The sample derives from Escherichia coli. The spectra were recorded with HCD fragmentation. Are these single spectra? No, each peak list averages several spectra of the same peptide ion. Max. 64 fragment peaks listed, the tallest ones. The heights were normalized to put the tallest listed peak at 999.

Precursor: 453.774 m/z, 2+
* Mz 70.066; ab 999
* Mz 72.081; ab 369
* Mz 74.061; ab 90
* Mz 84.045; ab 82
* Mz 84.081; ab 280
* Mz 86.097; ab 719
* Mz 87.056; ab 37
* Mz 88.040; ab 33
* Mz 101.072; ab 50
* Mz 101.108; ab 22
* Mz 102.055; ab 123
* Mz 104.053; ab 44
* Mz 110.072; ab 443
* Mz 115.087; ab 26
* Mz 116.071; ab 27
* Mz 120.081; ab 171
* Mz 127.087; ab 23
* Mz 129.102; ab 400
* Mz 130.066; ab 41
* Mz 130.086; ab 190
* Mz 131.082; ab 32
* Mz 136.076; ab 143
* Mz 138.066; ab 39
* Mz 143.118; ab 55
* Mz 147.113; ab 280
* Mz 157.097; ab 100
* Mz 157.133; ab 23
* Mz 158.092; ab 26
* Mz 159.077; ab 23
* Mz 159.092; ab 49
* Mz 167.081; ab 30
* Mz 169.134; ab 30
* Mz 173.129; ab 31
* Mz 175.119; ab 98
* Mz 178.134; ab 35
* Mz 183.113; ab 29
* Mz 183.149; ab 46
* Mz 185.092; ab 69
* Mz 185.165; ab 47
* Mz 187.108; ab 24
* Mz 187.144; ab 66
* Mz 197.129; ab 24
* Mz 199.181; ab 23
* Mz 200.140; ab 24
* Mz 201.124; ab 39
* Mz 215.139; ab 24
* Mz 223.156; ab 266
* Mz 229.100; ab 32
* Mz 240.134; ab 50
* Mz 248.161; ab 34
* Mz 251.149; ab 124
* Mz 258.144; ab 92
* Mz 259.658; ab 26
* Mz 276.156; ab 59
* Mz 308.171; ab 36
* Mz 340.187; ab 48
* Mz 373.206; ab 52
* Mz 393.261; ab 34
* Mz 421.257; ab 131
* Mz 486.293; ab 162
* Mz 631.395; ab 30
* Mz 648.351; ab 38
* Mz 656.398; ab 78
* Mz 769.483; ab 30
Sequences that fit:
1. HIGIPLEK (prob. 0.99)
Mods: none; Protein: Sensor histidine kinase RcsC (rcsC, P0DMC5); Protein positions: 769-776; Order not shown by the fragments: none
Assigned peaks:
70.066,P immonium
84.045,E-H2O immonium
84.081,K-NH3 immonium
86.097,L/I immonium
101.108,K immonium
102.055,E immonium
110.072,H immonium
129.102,y1-H2O
130.086,y1-NH3
147.113,y1
223.156,a2
251.149,b2
258.144,y2-H2O
259.658,b5 2+
276.156,y2
308.171,b3
340.187,internal-PLE
393.261,a4
421.257,b4
486.293,y4
631.395,b6
656.398,y6
769.483,y7